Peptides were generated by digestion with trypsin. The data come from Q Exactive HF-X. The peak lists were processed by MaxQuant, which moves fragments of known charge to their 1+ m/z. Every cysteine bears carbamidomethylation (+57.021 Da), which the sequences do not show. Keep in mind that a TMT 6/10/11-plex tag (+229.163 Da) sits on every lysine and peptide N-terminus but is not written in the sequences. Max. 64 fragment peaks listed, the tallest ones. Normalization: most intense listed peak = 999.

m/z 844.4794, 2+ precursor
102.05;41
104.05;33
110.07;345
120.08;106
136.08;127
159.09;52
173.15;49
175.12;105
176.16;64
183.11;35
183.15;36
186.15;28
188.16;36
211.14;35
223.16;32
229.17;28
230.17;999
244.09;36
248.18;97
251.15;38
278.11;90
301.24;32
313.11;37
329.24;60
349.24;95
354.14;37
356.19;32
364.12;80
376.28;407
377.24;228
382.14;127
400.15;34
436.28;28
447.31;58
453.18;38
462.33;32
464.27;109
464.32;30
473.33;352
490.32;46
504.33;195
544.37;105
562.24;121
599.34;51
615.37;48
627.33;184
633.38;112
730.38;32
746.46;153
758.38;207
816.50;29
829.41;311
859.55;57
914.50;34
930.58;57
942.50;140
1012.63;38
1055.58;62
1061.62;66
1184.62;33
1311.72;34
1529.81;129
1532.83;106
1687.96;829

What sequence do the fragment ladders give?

The precursor's neutral mass is 1686.944 Da, given m/z 844.4794 and charge 2+.

Take water plus a proton (19.018) as the start and read the y series from the C-terminus:
y1 376.28: +357.26 = K(+229.16)
y2 447.31: +71.03 = A
y3 504.33: +57.02 = G
y4 633.38: +129.05 = E
y5 746.46: +113.08 = L/I
y6 859.55: +113.09 = L/I
y7 930.58: +71.03 = A
y8 1061.62: +131.04 = M
y10 1311.72: +250.10 = tentatively S + Y, order unknown
Gap from the last y ion to MH+: 376.23 = F with the terminal +229.16

We read the b series from the N-terminus, starting from a proton (1.007):
b1 377.24: +376.23 = F with the terminal +229.16
b2 464.27: +87.03 = S
b3 627.33: +163.06 = Y
b4 758.38: +131.05 = M
b5 829.41: +71.03 = A
b6 942.50: +113.09 = L/I
b7 1055.58: +113.08 = L/I
b8 1184.62: +129.04 = E
Going from the last b ion to the whole peptide (MH+ minus water): 485.32 = tentatively K(+229.16) + Q, order unknown

For the matched peptide, FSYMAIIEGAK, the calculated mass is 1686.942 Da. The ladders do not distinguish L from I.

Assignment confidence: 99%
Fragment ions: intact tag 230.17, precursor 1687.96, y1 376.28, b5 829.41, b1 377.24, b4 758.38, y3 504.33, b3 627.33, y5 746.46, b6 942.50, Imm-Y 136.08, y4 633.38, b2 464.27, Imm-F 120.08, a1 349.24, y8 1061.62, b7 1055.58, y2 447.31, y7 930.58, y6 859.55, a3 599.34, y4-H2O 615.37, Imm-E 102.05, internal SYMA 453.18, a6 914.50, y10 1311.72, b8 1184.62, Imm-M 104.05, a4 730.38, a2 436.28